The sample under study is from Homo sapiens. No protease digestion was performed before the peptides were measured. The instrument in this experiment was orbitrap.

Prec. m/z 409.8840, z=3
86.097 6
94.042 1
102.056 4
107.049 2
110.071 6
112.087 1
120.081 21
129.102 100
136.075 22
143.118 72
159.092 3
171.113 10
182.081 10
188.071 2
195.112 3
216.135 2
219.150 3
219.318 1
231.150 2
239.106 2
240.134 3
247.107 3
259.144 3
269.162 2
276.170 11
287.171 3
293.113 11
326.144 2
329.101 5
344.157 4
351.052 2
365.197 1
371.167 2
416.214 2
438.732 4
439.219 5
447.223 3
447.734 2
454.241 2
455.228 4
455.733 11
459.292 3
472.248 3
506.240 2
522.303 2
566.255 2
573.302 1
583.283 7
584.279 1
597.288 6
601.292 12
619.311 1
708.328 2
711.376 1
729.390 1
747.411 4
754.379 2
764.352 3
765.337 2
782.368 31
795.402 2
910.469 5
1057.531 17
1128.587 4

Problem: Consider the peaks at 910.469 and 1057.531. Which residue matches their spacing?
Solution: The residue matching the gap of 147.062 is phenylalanine (F), residue mass 147.068.

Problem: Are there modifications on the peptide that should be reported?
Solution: No, there is none to report.

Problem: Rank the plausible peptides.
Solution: AVFKGQGTKEY
ID confidence: 99%

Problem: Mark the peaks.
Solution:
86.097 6 unknown
94.042 1 unknown
102.056 4 Imm-E
107.049 2 unknown
110.071 6 unknown
112.087 1 unknown
120.081 21 Imm-F
129.102 100 unknown
136.075 22 Imm-Y
143.118 72 a2
159.092 3 unknown
171.113 10 b2
182.081 10 y1
188.071 2 unknown
195.112 3 unknown
216.135 2 unknown
219.150 3 unknown
219.318 1 unknown
231.150 2 unknown
239.106 2 unknown
240.134 3 unknown
247.107 3 unknown
259.144 3 unknown
269.162 2 int. GTK-H2O
276.170 11 int. FK
287.171 3 int. GTK
293.113 11 y2-H2O
326.144 2 unknown
329.101 5 unknown
344.157 4 int. GQGT
351.052 2 unknown
365.197 1 unknown
371.167 2 unknown
416.214 2 int. GTKE
438.732 4 unknown
439.219 5 y3
447.223 3 y8-NH3²⁺
447.734 2 unknown
454.241 2 unknown
455.228 4 unknown
455.733 11 y8²⁺
459.292 3 unknown
472.248 3 unknown
506.240 2 unknown
522.303 2 unknown
566.255 2 unknown
573.302 1 unknown
583.283 7 unknown
584.279 1 unknown
597.288 6 y5
601.292 12 unknown
619.311 1 unknown
708.328 2 unknown
711.376 1 unknown
729.390 1 unknown
747.411 4 unknown
754.379 2 unknown
764.352 3 y7-H2O
765.337 2 y7-NH3
782.368 31 y7
795.402 2 unknown
910.469 5 y8
1057.531 17 y9
1128.587 4 unknown

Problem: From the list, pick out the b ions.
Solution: b2.